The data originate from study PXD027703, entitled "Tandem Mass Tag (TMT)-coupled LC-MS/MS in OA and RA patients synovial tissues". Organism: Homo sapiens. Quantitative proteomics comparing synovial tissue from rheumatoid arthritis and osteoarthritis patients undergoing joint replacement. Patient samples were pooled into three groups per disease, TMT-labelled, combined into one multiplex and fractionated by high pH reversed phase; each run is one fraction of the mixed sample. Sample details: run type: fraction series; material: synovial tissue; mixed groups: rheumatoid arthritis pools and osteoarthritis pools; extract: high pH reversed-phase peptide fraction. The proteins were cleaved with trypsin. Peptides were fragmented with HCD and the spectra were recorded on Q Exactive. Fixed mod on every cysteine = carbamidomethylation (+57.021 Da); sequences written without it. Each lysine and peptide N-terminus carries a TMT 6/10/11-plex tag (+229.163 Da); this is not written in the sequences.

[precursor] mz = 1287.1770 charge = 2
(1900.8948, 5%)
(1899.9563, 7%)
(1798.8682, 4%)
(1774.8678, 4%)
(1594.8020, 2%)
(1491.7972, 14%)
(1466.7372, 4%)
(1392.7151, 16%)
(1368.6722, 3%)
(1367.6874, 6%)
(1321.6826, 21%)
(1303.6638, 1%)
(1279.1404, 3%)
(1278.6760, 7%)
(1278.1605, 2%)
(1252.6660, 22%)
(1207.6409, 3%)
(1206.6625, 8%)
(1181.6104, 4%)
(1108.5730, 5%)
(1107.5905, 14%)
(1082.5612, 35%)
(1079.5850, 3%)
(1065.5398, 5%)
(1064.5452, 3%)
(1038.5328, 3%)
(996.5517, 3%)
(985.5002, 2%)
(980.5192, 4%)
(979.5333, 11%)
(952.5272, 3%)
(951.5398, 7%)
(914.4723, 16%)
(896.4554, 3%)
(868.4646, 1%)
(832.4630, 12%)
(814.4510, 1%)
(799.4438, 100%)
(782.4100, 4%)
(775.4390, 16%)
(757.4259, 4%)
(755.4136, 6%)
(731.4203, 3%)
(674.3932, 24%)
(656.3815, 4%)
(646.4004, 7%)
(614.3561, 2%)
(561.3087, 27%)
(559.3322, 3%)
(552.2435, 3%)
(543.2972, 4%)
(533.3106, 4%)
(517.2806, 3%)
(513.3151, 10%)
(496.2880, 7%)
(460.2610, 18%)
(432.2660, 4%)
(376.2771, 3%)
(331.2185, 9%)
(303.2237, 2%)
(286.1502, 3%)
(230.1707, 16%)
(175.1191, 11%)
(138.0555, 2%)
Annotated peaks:
175.1191  y1
513.3151  y4
614.3561  y5
799.4438  y7
914.4723  y8
985.5002  y9
1082.5612  y10
1252.6660  y12
1367.6874  y13
1594.8020  y15
1899.9563  y18
331.2185  b1
460.2610  b2
561.3087  b3
674.3932  b4
775.4390  b5
832.4630  b6
979.5333  b7
1107.5905  b8
1206.6625  b9
1321.6826  b10
1392.7151  b11
1491.7972  b12
286.1502  y2-17
496.2880  y4-17
782.4100  y7-17
896.4554  y8-18
1064.5452  y10-18
1065.5398  y10-17
543.2972  b3-18
656.3815  b4-18
757.4259  b5-18
814.4510  b6-18
1303.6638  b10-18
303.2237  a1
432.2660  a2
533.3106  a3
646.4004  a4
951.5398  a7
1278.1605  precursor-18^2+
1278.6760  precursor-17^2+
230.1707  tag ion
Proposed peptide: TETITGFQVDAVPAN(deam)GQTPIQR
Certainty: near certain
Formula: C109[13C]4H182N29[15N]O38
Calculated monoisotopic mass: 2572.3336 Da
Backbone bonds with an ion: 18 of 21
Protein: Fibronectin (FN1, P02751)
Protein positions: 1929-1950
Observed mass: 2572.339 Da
Order not fixed by the main ion series: G16-Q17, P19-Q21